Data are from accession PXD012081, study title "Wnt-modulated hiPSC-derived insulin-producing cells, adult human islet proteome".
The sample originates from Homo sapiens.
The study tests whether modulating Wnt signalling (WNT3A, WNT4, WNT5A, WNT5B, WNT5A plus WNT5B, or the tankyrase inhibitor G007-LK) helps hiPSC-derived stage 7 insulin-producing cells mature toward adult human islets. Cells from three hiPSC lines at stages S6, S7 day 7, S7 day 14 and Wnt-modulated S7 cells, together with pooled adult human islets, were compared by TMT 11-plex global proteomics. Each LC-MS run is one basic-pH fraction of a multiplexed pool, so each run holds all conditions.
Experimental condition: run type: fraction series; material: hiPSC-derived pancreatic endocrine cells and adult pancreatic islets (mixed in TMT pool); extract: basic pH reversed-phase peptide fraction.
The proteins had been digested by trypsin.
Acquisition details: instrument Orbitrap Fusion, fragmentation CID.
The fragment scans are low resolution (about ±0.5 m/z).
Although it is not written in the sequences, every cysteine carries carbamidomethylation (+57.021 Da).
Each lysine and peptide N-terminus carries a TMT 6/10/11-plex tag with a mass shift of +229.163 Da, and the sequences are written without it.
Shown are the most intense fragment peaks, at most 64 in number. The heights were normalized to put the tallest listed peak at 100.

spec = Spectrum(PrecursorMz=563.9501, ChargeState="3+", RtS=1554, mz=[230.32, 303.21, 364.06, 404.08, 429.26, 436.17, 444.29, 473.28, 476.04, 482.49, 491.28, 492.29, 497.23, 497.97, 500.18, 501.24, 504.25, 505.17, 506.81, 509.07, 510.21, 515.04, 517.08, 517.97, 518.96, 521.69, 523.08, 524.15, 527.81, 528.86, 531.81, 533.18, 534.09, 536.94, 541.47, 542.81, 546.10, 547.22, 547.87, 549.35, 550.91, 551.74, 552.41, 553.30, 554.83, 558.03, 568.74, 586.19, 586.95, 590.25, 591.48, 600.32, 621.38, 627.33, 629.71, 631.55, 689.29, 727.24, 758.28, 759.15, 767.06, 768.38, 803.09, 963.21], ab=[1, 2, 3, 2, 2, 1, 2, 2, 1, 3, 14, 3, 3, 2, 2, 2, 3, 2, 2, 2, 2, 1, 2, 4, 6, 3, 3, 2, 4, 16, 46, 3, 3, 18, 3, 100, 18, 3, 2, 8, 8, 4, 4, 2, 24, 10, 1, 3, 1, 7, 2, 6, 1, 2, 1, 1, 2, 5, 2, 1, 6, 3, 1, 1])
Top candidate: AQLM(+15.99)NCHVSAGTR
Match probability: 99%
Formula: C65[13C]4H117N22[15N]O22S2; Mass error: -0.3 ppm; Cleavages seen: 4 of 12; Organism: Homo sapiens; Observed mass: 1688.828 Da
Matched peaks: 491.28 y5, 590.25 y6, 727.24 y7, 429.26 b2, 550.91 b7 2+, 600.32 b8 2+, 558.03 p-H2O 3+, 492.29 y5 isotope